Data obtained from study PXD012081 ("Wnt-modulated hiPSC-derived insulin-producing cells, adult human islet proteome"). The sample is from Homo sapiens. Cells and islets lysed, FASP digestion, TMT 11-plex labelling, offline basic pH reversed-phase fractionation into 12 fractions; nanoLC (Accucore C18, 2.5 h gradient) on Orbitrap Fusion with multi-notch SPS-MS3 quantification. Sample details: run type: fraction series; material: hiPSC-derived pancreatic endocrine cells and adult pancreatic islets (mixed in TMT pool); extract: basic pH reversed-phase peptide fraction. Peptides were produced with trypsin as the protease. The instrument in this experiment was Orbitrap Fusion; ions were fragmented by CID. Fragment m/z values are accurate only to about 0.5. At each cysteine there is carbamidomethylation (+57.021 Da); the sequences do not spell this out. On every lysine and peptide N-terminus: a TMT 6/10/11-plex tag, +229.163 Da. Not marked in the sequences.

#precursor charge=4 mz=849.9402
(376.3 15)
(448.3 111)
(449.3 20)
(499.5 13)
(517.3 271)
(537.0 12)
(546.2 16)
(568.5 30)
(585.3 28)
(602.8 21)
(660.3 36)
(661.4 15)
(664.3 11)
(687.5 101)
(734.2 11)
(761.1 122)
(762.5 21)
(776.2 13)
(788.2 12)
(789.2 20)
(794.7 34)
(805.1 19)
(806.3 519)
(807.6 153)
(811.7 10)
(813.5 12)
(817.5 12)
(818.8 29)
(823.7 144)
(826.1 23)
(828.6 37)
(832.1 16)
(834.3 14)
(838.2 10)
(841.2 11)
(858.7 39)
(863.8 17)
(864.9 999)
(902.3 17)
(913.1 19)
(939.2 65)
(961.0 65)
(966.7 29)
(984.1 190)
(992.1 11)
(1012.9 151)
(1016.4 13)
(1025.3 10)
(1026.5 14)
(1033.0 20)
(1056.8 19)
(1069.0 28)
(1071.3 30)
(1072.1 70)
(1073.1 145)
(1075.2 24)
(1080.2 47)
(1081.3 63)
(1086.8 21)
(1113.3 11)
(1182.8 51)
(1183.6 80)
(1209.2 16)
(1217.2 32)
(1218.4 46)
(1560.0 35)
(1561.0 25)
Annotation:
  448.3 y4
  660.3 y6 +PD
  789.2 y7 +E
  761.1 y13^2+
  794.7 y18^3+
  864.9 y20^3+ +PL
  961.0 y23^3+ +SSD
  517.3 b3 +ATD
  806.3 b6 +SSD
  939.2 b13^2+
  1183.6 b17^2+
  984.1 b22^3+
  687.5 b9^2+ or y12^2+
  1012.9 b14^2+ or y17^2+
  449.3 y4 isotope
  661.4 y6 isotope
Peptide: ATDSSDPLKPYQDFIIDSREPDATTR
Estimated confidence: near certain
PTMs: only the fixed ones
Chemical formula: C142[13C]8H236N36[15N]2O51
Calculated mass: 3395.7251 Da
Precursor mass error: +1.9 ppm
Backbone bonds with an ion: 8 of 25
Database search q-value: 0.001
Protein's organism: Homo sapiens
Measured neutral mass: 3395.732 Da
Order not shown by the fragments: A1-D3, S4-D6, P7-L8, K9-D13, F14-D17, S18-R19, P21-D22, A23-R26